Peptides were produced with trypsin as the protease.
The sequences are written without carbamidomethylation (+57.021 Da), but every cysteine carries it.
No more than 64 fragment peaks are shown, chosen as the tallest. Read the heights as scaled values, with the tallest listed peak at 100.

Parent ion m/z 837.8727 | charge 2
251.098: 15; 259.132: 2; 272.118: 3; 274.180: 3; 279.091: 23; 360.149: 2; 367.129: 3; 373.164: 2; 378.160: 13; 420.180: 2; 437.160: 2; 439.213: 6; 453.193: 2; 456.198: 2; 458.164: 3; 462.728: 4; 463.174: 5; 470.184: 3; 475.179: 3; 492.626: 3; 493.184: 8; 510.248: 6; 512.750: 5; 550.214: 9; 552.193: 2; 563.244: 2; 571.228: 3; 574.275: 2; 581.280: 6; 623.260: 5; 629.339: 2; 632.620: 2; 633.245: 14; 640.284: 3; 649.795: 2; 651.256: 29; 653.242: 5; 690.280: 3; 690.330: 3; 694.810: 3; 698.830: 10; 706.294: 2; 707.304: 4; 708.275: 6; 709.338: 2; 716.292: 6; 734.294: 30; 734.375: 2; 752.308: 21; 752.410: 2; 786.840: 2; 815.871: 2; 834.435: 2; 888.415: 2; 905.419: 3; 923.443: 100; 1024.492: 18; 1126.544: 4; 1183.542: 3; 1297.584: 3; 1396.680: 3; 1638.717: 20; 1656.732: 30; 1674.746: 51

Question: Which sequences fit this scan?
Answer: DYVDGTTPSGTAAYEK
Confidence: very high

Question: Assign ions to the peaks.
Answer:
| m/z | ion |
|---|---|
| 439.213 | y3 |
| 510.248 | y4 |
| 923.443 | y9 |
| 1024.492 | y10 |
| 512.750 | y10++ |
| 1297.584 | y13 |
| 1396.680 | y14 |
| 698.830 | y14++ |
| 378.160 | b3 |
| 493.184 | b4 |
| 550.214 | b5 |
| 651.256 | b6 |
| 752.308 | b7 |
| 259.132 | y2-NH3 |
| 905.419 | y9-H2O |
| 640.284 | y13-H2O++ |
| 690.330 | y14-NH3++ |
| 360.149 | b3-H2O |
| 475.179 | b4-H2O |
| 633.245 | b6-H2O |
| 734.294 | b7-H2O |
| 1674.746 | prec |